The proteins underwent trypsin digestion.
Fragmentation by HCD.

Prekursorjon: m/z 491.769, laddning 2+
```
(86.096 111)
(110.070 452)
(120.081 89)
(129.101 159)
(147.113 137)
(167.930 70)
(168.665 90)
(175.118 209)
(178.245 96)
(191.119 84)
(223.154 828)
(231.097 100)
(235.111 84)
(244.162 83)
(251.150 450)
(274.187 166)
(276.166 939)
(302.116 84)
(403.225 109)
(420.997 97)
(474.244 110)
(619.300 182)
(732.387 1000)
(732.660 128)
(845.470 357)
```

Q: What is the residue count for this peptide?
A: It has 8 residues.

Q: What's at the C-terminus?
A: Arginine (R)

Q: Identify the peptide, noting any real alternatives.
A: HILTDEVR
Confidence in the match: very strong

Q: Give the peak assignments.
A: 86.096 is L/I immonium, 110.070 is H immonium, 175.118 is y1, 223.154 is a2, 251.150 is b2, 274.187 is y2, 403.225 is y3, 619.300 is y5, 732.387 is y6, 845.470 is y7

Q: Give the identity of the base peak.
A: Assignment for m/z 732.387: y6, i.e. the last 6 residues (LTDEVR), charge 1+.

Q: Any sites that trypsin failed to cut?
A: None present.

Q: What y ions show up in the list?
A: y1, y2, y3, y5, y6 and y7.